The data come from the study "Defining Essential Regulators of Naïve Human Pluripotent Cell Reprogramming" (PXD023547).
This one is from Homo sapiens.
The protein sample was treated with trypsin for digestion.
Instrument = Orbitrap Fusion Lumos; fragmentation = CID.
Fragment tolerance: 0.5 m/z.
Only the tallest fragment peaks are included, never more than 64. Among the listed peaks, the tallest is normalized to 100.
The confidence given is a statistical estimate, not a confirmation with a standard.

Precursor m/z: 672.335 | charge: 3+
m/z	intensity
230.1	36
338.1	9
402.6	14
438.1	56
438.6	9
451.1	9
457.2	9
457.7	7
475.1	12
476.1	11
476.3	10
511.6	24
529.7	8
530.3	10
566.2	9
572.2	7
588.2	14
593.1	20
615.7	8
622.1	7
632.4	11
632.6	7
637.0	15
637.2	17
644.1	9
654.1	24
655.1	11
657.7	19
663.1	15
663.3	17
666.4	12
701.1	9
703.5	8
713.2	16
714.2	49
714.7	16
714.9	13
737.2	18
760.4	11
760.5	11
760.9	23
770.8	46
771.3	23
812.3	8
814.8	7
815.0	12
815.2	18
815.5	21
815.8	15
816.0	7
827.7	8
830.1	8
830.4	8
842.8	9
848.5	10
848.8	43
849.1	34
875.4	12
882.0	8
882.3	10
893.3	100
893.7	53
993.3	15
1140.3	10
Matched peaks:
- y2, 230.1
- y4-H2O, 457.2
- y4, 475.1
- y5, 588.2
- p-H2O+++, 666.4
- b9++, 714.2
- b10++, 770.8
- y7-H2O, 812.3
- y7, 830.4
- b5, 875.4
- b12++, 893.3
- y8, 993.3
Likeliest peptide: [+304.2071]-EQQNAFYEILNMPN, 90%
Mods: a TMTpro tag on the N-terminus
Elemental formula: C83[13C]7H136N20[15N]2O28S
Theoretical neutral mass: 2013.9791 Da
Explained intensity: 29%
Bond coverage: 6 of 13
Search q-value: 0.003
Protein: Immunoglobulin G-binding protein A (spa, P38507)
Protein positions: 161-174
Organism: Staphylococcus aureus
Neutral mass: 2013.983 Da
Peptide ends: one end was not made by the enzyme